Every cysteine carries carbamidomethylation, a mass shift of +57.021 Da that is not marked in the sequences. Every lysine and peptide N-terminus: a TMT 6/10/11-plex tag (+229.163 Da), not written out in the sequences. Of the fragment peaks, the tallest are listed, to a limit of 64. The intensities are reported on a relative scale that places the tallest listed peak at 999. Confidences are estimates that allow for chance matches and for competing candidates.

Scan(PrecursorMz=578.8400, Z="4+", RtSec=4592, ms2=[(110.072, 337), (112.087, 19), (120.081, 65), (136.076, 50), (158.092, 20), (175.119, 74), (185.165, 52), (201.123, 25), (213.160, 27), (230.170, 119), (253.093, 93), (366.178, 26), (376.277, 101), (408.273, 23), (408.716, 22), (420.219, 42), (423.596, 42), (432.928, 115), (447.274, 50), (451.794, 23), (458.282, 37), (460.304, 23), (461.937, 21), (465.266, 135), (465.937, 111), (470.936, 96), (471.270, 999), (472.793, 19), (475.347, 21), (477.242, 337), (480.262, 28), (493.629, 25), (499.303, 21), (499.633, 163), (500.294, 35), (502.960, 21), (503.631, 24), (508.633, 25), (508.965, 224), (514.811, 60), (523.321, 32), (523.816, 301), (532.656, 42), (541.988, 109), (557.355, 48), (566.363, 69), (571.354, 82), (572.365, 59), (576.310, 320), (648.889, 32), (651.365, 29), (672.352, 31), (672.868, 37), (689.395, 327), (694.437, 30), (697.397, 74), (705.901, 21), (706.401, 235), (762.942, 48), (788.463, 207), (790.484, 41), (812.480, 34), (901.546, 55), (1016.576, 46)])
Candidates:
1. LDKSQIH[Oxidation]DIVLVGGSTR: likely, 70%
Observed mass: 2311.331 Da
Fragment ions:
110.072 imm(H)
112.087 imm(R-NH3)
158.092 y1-NH3
175.119 y1
185.165 IV-CO internal
213.160 IV internal
230.170 tag ion
408.273 b3++
420.219 y4
432.928 b7+++
451.794 b4++
458.282 b2
471.270 b8+++
477.242 y5
508.965 b9+++
541.988 b10+++
572.365 b6++
576.310 y6
648.889 b7++
689.395 y7
697.397 b8-H2O++
706.401 b8++
762.942 b9++
788.463 y8
812.480 b10++
901.546 y9
1016.576 y10

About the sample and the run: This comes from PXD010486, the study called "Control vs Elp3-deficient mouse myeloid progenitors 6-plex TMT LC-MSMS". organism=Mus musculus. Experimental condition: material: bone marrow myeloid progenitor cells (Lineage- Sca1- Kit+); genotypes mixed: control (Elp3 floxed) and Elp3-deficient (Elp3 floxed vav-iCre), 3 each. Proteolytic enzyme: trypsin. MS/MS acquired on Q Exactive.